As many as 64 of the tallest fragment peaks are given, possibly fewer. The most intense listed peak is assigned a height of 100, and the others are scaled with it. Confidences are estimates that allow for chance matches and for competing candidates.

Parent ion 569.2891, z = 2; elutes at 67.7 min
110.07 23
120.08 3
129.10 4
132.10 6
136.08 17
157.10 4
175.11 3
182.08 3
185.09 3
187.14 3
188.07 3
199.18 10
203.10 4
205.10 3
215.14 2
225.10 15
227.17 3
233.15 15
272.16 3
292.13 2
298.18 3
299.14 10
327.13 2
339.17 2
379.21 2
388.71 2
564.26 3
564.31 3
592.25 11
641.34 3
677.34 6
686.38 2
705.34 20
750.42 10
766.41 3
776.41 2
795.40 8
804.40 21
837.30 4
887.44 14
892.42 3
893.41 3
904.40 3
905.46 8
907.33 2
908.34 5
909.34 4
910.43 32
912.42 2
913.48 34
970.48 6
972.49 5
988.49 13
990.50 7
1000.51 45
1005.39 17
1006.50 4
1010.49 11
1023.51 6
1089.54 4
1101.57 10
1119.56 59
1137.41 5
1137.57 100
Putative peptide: HSYSVLERF - 0.99
PTMs: none
Calculated mass: 1136.5615 Da
Matched intensity: 39%
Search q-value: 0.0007
Protein match: Programmed cell death protein 4 (PDCD4, Q53EL6)
Residues the ladder does not order: S4-V5, L6-R8
Labelled peaks: [(110.07, "immonium H"), (120.08, "immonium F"), (136.08, "immonium Y"), (225.10, "b2"), (564.31, "y4"), (750.42, "y6"), (913.48, "y7"), (972.49, "b8"), (1000.51, "y8"), (1137.57, "prec")]
Likely co-fragmented peptide: YYQHIVTTL, 2+, precursor 569.30. Ions: y1 132.10, y2 233.15, b2 327.13, b4 592.25, b5 705.34, b6 804.40, b7 905.46, b8 1006.50

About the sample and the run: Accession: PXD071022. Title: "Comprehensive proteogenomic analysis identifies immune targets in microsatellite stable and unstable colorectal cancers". The sample under study is from Homo sapiens. Recorded for this sample: material: primary tumor tissue (colon); clinical group: colorectal adenocarcinoma; extract: HLA class I peptides (W6/32 immunoprecipitation). Protease: none. Data were collected on Orbitrap Ascend.